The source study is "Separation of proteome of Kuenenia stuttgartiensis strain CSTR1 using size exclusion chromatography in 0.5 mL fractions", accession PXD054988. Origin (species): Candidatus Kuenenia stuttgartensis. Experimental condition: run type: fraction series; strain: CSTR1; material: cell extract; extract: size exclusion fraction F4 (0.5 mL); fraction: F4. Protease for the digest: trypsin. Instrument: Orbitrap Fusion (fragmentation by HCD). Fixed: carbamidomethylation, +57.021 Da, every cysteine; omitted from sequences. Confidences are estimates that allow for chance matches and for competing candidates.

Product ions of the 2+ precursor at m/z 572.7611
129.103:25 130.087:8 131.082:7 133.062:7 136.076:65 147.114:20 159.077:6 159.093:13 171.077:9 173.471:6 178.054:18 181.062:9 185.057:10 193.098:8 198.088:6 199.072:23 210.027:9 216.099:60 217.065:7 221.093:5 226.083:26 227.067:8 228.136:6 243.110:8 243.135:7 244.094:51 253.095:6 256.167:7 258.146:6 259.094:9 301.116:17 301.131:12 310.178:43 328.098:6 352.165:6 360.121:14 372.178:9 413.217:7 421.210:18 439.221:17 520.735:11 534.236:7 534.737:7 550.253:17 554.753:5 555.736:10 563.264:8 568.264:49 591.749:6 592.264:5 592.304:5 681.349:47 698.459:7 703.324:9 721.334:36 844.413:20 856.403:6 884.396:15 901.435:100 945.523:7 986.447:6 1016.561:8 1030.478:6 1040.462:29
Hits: {"NEGYIEEYK": "99%"}
Mods: none
Formula: C51H73N11O19
Mass error: -0.7 ppm
Bonds covered: 8 of 8
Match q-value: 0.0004
Taxon: Kuenenia stuttgartiensis
Neutral mass: 1143.508 Da
Order not fixed by the main ion series: none
Peaks accounted for:
m/z 129.103: y1-H2O
m/z 130.087: y1-NH3
m/z 136.076: immonium Y
m/z 147.114: y1
m/z 193.098: GY-CO internal
m/z 216.099: a2
m/z 221.093: GY internal
m/z 226.083: b2-H2O
m/z 227.067: b2-NH3
m/z 243.135: IE internal
m/z 244.094: b2
m/z 259.094: EE internal
m/z 301.116: b3
m/z 310.178: y2
m/z 372.178: IEE internal
m/z 421.210: y3-H2O
m/z 439.221: y3
m/z 550.253: y4-H2O
m/z 568.264: y4
m/z 681.349: y5
m/z 844.413: y6
m/z 901.435: y7
m/z 1030.478: y8